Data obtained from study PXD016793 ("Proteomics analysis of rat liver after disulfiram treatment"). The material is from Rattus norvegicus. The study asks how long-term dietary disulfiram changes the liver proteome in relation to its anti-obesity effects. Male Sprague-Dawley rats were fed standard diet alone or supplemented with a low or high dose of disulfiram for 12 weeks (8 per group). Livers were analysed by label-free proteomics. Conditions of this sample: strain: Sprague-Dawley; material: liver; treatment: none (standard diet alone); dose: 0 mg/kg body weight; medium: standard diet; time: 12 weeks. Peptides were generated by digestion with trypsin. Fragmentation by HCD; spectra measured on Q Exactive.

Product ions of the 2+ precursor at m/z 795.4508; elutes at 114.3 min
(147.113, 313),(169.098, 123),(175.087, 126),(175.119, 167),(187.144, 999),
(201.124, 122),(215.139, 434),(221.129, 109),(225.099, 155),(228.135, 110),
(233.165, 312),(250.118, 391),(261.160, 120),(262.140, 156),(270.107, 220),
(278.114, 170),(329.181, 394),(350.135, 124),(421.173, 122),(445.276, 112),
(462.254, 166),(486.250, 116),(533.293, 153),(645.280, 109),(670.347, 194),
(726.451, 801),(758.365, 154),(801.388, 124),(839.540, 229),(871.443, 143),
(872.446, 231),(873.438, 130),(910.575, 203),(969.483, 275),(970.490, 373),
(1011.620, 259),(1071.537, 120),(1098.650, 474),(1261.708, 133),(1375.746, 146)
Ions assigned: 147.11 -> y1 +K, 445.28 -> y4 +QGI, 726.45 -> y7 +PLA, 839.54 -> y8 +L, 910.58 -> y9 +A, 1011.62 -> y10 +T, 1098.65 -> y11 +S, 1261.71 -> y12 +Y, 1375.75 -> y13 +N, 215.14 -> b2 +TI, 329.18 -> b3 +N, 187.14 -> a2, 228.14 -> IN internal, 250.12 -> NY-CO internal, 278.11 -> NY internal
Plausible peptides:
1. TINYSTALPLAQGIK (confidence 0.99)
PTMs: none
Theoretical neutral mass: 1588.8825 Da
Precursor mass error: +2.9 ppm
Explained intensity: 56%
Bonds covered: 9 of 14
Protein match: Alpha-aminoadipic semialdehyde dehydrogenase (Aldh7a1, Q64057)
Species: Rattus norvegicus
Measured neutral mass: 1588.887 Da
Peptide ends: one end was not made by the enzyme
Order taken from the database: T1-I2, P9-A11, Q12-I14